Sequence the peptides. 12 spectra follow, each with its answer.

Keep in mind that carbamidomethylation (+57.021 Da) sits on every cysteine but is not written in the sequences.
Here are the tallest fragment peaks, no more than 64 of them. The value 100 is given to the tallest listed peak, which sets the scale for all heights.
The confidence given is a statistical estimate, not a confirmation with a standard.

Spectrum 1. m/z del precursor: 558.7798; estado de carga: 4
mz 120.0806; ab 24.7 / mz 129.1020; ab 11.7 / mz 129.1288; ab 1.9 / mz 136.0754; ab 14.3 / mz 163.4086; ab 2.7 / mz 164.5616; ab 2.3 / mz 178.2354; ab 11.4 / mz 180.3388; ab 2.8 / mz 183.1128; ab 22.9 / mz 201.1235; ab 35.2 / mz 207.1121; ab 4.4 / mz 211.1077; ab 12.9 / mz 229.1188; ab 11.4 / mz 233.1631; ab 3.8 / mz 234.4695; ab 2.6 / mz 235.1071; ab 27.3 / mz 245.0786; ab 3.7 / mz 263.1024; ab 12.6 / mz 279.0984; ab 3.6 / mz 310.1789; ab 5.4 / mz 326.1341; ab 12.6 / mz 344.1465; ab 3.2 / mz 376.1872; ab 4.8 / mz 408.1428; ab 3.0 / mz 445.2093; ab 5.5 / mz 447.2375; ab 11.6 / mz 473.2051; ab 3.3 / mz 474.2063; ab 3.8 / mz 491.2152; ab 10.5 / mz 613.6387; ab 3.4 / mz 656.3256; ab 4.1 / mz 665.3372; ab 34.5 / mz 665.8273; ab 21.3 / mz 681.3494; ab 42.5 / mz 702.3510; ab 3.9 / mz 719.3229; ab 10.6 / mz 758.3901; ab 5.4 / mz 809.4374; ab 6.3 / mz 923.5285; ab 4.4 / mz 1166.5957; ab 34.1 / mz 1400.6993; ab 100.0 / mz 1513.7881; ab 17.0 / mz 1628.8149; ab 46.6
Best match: EVDFLDIAYDEIKPHHYK
ID confidence: 0.99
Monoisotopic mass: 2231.0899 Da
Share of listed intensity explained: 84%
Bonds covered: 12 of 17
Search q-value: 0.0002
Stretches of unproven order: E1-V2, D10-I12, P14-H15, Y17-K18
What each peak is: 120.0806 immonium F, 129.1020 y1-H2O, 136.0754 immonium Y, 201.1235 a2, 207.1121 AY-CO internal, 211.1077 b2-H2O, 229.1188 b2, 235.1071 AY internal, 245.0786 DE internal, 263.1024 DF internal, 279.0984 YD internal, 310.1789 y2, 326.1341 b3-H2O, 344.1465 b3, 376.1872 DFL internal, 408.1428 YDE internal, 447.2375 y3, 473.2051 b4-H2O, 491.2152 b4, 656.3256 y10-H2O 2+, 665.3372 y10 2+, 681.3494 y5, 719.3229 b6, 809.4374 y6, 1166.5957 y9, 1400.6993 y11, 1513.7881 y12, 1628.8149 y13

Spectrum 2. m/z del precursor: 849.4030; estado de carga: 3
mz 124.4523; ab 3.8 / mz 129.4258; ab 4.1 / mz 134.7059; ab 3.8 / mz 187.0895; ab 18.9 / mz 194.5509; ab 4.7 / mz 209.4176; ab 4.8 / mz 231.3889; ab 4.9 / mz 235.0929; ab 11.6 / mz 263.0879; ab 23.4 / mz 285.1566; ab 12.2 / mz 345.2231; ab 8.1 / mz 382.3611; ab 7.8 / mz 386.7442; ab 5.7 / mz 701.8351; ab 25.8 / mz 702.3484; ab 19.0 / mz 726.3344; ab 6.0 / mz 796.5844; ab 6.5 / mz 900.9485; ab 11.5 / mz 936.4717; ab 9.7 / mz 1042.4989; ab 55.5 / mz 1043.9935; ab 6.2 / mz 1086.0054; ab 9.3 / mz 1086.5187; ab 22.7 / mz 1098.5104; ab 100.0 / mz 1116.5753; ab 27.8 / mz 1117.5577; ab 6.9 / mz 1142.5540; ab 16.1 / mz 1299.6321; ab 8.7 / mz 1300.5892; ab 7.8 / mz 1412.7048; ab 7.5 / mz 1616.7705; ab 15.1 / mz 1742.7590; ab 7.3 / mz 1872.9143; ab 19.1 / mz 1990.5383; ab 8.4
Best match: MMLSPDAALVDGNDGRGELSGDAVR
ID confidence: 0.90
Monoisotopic mass: 2545.1901 Da
Share of listed intensity explained: 43%
Bonds covered: 10 of 24
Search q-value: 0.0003
Stretches of unproven order: P5-D6, A8-L9, V10-D11, G12-D14, G15-G21, A23-R25
What each peak is: 235.0929 a2, 263.0879 b2, 345.2231 y3, 701.8351 y14 2+, 900.9485 y18 2+, 936.4717 y19 2+, 1042.4989 y21 2+, 1043.9935 b21 2+, 1086.0054 y22 2+, 1116.5753 y11, 1142.5540 y23 2+, 1616.7705 y16

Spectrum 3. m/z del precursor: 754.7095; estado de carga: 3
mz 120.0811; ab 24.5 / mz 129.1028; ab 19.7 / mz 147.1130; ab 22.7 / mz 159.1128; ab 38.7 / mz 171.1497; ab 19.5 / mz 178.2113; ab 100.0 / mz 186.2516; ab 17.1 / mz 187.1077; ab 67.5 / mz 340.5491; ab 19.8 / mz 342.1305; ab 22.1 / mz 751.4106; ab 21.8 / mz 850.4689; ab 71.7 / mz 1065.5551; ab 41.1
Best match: SVLPDEEQADLSQVEVNYVK
ID confidence: 0.90
Monoisotopic mass: 2261.1063 Da
Share of listed intensity explained: 58%
Bonds covered: 4 of 19
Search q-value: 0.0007
Stretches of unproven order: S1-V2, L3-L11, S12-Q13, V14-V19
What each peak is: 129.1028 y1-H2O, 147.1130 y1, 159.1128 a2, 187.1077 b2, 342.1305 PDE internal, 850.4689 y7, 1065.5551 y9

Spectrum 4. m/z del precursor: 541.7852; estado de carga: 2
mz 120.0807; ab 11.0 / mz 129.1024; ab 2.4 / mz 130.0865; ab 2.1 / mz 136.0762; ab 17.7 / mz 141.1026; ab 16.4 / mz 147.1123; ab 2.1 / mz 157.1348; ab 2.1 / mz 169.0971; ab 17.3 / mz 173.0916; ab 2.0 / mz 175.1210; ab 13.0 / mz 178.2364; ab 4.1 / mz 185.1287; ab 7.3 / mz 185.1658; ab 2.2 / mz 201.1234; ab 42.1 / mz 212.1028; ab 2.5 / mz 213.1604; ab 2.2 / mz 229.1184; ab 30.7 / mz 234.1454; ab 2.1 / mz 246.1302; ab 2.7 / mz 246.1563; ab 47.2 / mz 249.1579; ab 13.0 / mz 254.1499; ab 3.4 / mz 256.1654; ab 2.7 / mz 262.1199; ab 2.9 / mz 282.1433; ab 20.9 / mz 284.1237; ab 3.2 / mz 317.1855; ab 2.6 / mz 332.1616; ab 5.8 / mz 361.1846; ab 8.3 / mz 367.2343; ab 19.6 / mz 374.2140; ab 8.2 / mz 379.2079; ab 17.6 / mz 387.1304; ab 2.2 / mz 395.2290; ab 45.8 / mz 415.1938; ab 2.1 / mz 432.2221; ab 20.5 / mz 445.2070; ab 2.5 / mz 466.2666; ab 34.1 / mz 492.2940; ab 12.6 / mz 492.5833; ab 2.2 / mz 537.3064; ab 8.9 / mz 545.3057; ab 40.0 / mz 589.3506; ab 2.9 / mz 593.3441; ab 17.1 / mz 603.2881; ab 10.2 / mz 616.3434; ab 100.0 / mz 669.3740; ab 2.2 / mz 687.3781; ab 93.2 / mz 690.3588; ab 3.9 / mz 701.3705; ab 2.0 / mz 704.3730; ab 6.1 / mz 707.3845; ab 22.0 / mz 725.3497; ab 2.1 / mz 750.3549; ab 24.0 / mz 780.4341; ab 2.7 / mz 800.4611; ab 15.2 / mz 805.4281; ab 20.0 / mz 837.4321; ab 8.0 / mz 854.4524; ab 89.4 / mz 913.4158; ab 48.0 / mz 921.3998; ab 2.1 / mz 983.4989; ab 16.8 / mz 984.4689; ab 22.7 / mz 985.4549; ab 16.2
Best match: VEFNTLGFR
ID confidence: 0.99
Monoisotopic mass: 1081.5556 Da
Share of listed intensity explained: 28%
Bonds covered: 7 of 8
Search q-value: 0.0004
Stretches of unproven order: G7-F8
What each peak is: 120.0807 immonium F, 175.1210 y1, 201.1234 a2, 229.1184 b2, 379.2079 y3, 492.2940 y4, 593.3441 y5, 690.3588 y6-NH3, 704.3730 b6, 707.3845 y6, 837.4321 y7-NH3, 854.4524 y7, 983.4989 y8

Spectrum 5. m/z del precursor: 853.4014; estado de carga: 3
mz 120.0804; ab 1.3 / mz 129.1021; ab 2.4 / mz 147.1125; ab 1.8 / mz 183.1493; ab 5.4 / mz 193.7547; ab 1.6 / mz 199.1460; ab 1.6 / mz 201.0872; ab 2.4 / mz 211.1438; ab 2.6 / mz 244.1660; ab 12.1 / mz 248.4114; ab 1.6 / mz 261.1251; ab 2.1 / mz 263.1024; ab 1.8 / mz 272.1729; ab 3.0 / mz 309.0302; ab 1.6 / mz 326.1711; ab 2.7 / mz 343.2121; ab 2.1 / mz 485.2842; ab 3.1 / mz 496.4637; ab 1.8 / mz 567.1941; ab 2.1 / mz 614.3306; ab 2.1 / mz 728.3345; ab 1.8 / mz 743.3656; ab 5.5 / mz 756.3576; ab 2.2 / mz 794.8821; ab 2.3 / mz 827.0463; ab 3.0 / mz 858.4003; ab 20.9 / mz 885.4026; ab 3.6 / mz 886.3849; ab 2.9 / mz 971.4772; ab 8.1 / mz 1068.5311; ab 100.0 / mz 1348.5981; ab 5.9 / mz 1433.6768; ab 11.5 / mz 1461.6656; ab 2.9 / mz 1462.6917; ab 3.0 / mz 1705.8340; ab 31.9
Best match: AEAQGDLAEFDETLPLDEEAAAPR
ID confidence: 0.90
Monoisotopic mass: 2557.1820 Da
Share of listed intensity explained: 64%
Bonds covered: 11 of 23
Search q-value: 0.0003
Stretches of unproven order: A1-E2, A3-A8, F10-L14, P23-R24
What each peak is: 120.0804 immonium F, 183.1493 LP-CO internal, 201.0872 b2, 211.1438 LP internal, 263.1024 FD internal, 272.1729 y2, 326.1711 PLD internal, 343.2121 y3, 485.2842 y5, 614.3306 y6, 743.3656 y7, 756.3576 b8, 858.4003 y8, 885.4026 b9, 971.4772 y9, 1068.5311 y10

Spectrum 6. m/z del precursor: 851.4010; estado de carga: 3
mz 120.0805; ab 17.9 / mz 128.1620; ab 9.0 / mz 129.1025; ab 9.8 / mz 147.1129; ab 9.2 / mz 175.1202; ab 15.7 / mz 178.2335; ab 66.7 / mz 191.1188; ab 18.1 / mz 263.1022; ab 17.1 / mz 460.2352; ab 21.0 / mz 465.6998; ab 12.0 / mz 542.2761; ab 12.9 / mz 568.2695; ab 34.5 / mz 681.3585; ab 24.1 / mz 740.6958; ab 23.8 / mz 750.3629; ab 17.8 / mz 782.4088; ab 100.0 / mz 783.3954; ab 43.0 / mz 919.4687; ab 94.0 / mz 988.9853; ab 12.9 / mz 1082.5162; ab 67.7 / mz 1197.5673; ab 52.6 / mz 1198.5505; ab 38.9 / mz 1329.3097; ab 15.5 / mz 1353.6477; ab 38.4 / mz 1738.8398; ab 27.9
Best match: AFDPM[+15.9949]HVGVTQGVDYHTLTYER
ID confidence: 0.90
Monoisotopic mass: 2551.1802 Da
Share of listed intensity explained: 68%
Bonds covered: 9 of 21
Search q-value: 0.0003
Stretches of unproven order: A1-V7, G8-Q11, G12-V13, T19-E21
What each peak is: 120.0805 immonium F, 175.1202 y1, 191.1188 a2, 263.1022 FD internal, 460.2352 y7 2+, 568.2695 y4, 681.3585 y5, 750.3629 b7-CH4SO, 782.4088 y6, 919.4687 y7, 1082.5162 y8, 1197.5673 y9, 1353.6477 y11, 1738.8398 y15

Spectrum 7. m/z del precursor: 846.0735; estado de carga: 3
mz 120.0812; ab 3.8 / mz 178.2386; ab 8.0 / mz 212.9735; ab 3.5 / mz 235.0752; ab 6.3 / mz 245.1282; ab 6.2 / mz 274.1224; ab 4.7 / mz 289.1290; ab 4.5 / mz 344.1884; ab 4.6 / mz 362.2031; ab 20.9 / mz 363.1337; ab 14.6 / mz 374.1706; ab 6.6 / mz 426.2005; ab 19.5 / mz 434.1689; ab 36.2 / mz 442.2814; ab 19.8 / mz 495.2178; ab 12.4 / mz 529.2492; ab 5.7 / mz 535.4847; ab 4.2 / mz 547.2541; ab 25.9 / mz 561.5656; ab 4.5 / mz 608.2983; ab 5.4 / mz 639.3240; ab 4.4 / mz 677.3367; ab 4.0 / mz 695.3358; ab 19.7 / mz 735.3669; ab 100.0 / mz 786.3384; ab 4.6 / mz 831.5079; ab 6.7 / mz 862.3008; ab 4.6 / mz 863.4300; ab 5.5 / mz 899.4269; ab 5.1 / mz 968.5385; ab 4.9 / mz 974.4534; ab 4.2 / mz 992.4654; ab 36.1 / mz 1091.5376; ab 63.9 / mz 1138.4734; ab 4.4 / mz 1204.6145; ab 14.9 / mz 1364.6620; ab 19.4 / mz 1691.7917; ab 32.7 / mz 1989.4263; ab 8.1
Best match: SM[+15.9949]QALPAGAESLCIVEQPFESGAK
ID confidence: 0.90
Monoisotopic mass: 2535.1985 Da
Share of listed intensity explained: 71%
Bonds covered: 11 of 23
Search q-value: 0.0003
Stretches of unproven order: S1-M2, P6-L12, P18-E20, S21-K24
What each peak is: 120.0812 immonium F, 235.0752 b2, 245.1282 PF internal, 274.1224 LC internal, 344.1884 y4-H2O, 362.2031 y4, 363.1337 b3, 374.1706 PFE internal, 426.2005 PAGAE internal, 434.1689 b4, 529.2492 b5-H2O, 547.2541 b5, 735.3669 y7, 863.4300 y8, 974.4534 y9-H2O, 992.4654 y9, 1091.5376 y10, 1204.6145 y11, 1364.6620 y12

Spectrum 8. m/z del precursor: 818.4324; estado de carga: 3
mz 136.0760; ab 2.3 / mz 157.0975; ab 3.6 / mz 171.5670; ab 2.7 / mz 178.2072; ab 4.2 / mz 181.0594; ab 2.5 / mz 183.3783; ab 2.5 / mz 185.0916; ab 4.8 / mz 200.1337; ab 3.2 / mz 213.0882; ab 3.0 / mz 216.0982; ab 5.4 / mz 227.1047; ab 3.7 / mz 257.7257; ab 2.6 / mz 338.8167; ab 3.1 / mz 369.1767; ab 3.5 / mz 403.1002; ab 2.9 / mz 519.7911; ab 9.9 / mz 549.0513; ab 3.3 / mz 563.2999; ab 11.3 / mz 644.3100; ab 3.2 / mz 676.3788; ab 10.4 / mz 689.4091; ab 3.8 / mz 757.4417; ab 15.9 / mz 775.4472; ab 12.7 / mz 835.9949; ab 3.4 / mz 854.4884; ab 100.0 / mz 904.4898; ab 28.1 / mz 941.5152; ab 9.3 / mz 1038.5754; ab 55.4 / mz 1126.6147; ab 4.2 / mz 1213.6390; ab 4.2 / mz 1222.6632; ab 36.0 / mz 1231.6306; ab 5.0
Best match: SQPLHIVEPETPSPSPPVWLSR
ID confidence: 0.90
Monoisotopic mass: 2452.2751 Da
Share of listed intensity explained: 86%
Bonds covered: 10 of 21
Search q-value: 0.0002
Stretches of unproven order: S1-Q2, P3-H5, P9-T11, P12-S13, P17-R22
What each peak is: 157.0975 PS-CO internal, 185.0916 PS internal, 216.0982 b2, 227.1047 EP internal, 369.1767 PSPS internal, 519.7911 y9 2+, 563.2999 b5, 676.3788 b6, 757.4417 y6, 775.4472 b7, 854.4884 y7, 904.4898 b8, 941.5152 y8, 1038.5754 y9, 1222.6632 y11, 1231.6306 b11

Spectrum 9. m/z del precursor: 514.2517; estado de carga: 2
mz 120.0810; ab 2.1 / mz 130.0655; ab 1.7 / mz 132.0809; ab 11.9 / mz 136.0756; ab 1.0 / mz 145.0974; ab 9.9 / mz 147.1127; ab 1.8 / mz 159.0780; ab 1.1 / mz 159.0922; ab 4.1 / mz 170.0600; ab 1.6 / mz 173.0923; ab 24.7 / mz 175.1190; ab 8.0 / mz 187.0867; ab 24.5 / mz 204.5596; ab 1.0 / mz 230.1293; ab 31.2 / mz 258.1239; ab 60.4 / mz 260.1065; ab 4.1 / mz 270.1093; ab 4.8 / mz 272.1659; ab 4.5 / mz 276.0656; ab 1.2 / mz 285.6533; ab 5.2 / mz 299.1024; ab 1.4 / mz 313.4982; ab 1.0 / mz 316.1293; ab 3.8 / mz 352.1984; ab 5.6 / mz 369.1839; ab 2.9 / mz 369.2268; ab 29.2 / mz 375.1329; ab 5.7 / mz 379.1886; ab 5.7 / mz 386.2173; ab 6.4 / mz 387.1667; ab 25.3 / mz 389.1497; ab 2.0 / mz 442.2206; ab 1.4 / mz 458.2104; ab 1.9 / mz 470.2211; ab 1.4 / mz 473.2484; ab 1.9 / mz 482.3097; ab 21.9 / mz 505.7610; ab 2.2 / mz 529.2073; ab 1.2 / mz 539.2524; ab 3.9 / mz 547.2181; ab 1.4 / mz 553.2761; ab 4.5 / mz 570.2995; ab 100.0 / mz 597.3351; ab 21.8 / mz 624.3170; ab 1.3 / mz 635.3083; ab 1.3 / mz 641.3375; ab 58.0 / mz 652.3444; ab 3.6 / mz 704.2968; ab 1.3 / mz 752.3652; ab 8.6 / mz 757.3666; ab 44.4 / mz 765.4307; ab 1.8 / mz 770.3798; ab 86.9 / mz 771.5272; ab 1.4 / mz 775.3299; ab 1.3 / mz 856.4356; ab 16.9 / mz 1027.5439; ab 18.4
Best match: AWEAPSPNR
ID confidence: 0.99
Monoisotopic mass: 1026.4883 Da
Share of listed intensity explained: 58%
Bonds covered: 6 of 8
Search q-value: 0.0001
Stretches of unproven order: A1-W2, P7-N8
What each peak is: 159.0922 immonium W, 175.1190 y1, 230.1293 a2, 258.1239 b2, 285.6533 y5 2+, 316.1293 WE internal, 386.2173 y3, 387.1667 b3, 470.2211 y8-NH3 2+, 473.2484 y4, 553.2761 y5-NH3, 570.2995 y5, 624.3170 y6-NH3, 641.3375 y6, 752.3652 y7-H2O, 770.3798 y7

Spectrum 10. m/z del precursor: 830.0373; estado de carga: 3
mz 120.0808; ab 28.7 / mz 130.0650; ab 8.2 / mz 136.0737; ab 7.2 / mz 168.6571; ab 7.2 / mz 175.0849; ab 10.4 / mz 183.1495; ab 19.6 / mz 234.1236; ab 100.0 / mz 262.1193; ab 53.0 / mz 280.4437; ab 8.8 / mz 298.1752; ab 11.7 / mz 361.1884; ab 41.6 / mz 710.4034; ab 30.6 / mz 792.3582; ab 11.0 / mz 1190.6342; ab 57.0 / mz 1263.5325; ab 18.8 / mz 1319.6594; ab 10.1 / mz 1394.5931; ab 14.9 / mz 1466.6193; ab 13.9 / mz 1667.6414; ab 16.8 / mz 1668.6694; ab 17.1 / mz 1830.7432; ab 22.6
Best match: NFVSPLYSDAMDDIQEHEYSK
ID confidence: 0.90
Monoisotopic mass: 2487.0900 Da
Share of listed intensity explained: 61%
Bonds covered: 6 of 20
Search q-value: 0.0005
Stretches of unproven order: N1-F2, S4-L6, Y7-A10, D12-Q15, E16-K21
What each peak is: 120.0808 immonium F, 136.0737 immonium Y, 234.1236 a2, 262.1193 b2, 298.1752 SPL internal, 361.1884 b3, 792.3582 y6, 1263.5325 y10, 1394.5931 y11, 1830.7432 y15

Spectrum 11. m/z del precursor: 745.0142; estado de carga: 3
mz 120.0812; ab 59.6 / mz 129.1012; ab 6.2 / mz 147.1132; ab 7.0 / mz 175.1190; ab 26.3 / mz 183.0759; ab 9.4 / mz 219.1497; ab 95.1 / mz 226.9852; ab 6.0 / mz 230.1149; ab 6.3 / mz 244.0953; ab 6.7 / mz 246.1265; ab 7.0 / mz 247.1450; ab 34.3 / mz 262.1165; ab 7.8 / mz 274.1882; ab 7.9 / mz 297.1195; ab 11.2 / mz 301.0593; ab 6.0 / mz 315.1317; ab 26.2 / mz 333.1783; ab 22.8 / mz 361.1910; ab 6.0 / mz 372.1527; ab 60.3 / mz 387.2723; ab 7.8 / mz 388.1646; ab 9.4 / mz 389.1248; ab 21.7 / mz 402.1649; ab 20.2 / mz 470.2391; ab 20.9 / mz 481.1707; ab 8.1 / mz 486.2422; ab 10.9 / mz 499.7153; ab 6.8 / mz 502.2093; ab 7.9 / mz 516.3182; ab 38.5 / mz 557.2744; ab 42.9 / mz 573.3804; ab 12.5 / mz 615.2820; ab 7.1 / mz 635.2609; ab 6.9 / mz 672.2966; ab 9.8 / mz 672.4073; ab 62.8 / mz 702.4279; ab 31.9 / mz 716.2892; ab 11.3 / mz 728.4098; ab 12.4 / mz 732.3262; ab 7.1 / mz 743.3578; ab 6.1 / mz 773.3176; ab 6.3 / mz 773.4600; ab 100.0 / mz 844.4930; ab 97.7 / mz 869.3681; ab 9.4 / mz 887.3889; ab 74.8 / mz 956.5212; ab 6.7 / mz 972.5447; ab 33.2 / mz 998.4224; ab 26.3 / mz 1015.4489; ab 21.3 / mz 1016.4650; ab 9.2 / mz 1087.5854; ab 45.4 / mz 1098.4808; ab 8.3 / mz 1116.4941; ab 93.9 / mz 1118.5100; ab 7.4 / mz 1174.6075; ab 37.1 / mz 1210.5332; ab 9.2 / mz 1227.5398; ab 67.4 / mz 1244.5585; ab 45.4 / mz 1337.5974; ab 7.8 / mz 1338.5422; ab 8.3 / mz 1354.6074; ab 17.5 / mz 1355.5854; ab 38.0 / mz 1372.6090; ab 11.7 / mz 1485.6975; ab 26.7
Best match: VFNNCLLQQTQNTDSHGEK
ID confidence: 0.99
Monoisotopic mass: 2232.0229 Da
Share of listed intensity explained: 51%
Bonds covered: 14 of 18
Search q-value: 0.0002
Stretches of unproven order: V1-F2, N4-C5, N12-T13, G17-E18
What each peak is: 120.0812 immonium F, 129.1012 y1-H2O, 147.1132 y1, 219.1497 a2, 230.1149 QT internal, 247.1450 b2, 333.1783 y3, 361.1910 b3, 388.1646 NCL internal, 389.1248 NNC internal, 470.2391 y4, 499.7153 y9-NH3 2+, 502.2093 NNCL internal, 557.2744 y5, 635.2609 b5, 672.2966 y6, 743.3578 y13 2+, 869.3681 y8-H2O, 887.3889 y8, 998.4224 y9-NH3, 1015.4489 y9, 1098.4808 y10-H2O, 1116.4941 y10, 1227.5398 y11-NH3, 1244.5585 y11, 1354.6074 y12-H2O, 1355.5854 y12-NH3, 1372.6090 y12, 1485.6975 y13

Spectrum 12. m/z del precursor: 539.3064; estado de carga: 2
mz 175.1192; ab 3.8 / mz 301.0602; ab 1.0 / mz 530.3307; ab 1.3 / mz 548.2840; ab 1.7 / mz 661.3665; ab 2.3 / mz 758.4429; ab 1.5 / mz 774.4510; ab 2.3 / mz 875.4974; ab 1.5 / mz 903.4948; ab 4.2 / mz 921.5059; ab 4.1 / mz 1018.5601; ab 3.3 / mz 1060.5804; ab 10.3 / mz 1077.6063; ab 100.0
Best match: RYVELLER
ID confidence: 0.99
Monoisotopic mass: 1076.5978 Da
Share of listed intensity explained: 89%
Bonds covered: 6 of 7
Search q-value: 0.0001
Stretches of unproven order: V3-E4
What each peak is: 175.1192 y1, 530.3307 y4, 548.2840 b4, 661.3665 b5, 758.4429 y6, 774.4510 b6, 875.4974 a7, 903.4948 b7, 921.5059 y7, 1077.6063 precursor

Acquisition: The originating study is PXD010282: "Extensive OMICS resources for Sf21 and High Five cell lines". The study covers Spodoptera frugiperda and Trichoplusia ni. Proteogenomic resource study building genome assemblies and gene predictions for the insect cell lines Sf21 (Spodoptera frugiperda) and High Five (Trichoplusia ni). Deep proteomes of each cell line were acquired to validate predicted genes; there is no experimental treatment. The proteins underwent trypsin digestion. Fragment m/z values are singly charged equivalents where a charge could be assigned, and as recorded otherwise.